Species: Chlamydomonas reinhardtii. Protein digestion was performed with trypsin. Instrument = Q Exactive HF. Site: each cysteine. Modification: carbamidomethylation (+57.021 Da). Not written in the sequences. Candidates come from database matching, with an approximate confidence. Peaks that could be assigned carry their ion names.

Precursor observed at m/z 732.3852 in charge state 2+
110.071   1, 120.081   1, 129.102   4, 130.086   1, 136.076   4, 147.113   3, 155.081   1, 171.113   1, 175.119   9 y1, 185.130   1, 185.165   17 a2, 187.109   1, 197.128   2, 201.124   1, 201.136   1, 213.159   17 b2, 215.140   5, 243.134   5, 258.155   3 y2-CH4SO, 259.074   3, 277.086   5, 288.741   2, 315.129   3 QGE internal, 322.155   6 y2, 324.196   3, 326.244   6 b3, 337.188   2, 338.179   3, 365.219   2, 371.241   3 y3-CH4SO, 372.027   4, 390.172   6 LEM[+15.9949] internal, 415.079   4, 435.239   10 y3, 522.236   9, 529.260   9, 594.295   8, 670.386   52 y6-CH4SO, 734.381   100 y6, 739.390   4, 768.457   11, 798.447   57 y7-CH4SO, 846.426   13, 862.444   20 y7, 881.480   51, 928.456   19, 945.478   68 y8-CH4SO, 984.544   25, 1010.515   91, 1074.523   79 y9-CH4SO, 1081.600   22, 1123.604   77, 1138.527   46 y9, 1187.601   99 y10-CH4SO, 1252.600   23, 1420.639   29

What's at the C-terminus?
Arginine, symbol R.

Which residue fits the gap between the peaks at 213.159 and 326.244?
The peaks are 113.085 apart, matching leucine or isoleucine (L/I) with residue mass 113.084.

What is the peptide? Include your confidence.
LVLEM[+15.9949]QGEIIM[+15.9949]R
Assignment confidence: confident
Competing matches: none found

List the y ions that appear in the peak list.
y1, y2, y3, y6, y7 and y9.

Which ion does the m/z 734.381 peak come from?
The peak at m/z 734.381 belongs to y6, i.e. the last 6 residues (GEIIMR), charge 1+.

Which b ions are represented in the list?
b2 and b3.

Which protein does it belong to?
NADH dehydrogenase subunit 7 (CHLRE_09g405850v5, Q6V9A8), residues 101 to 112.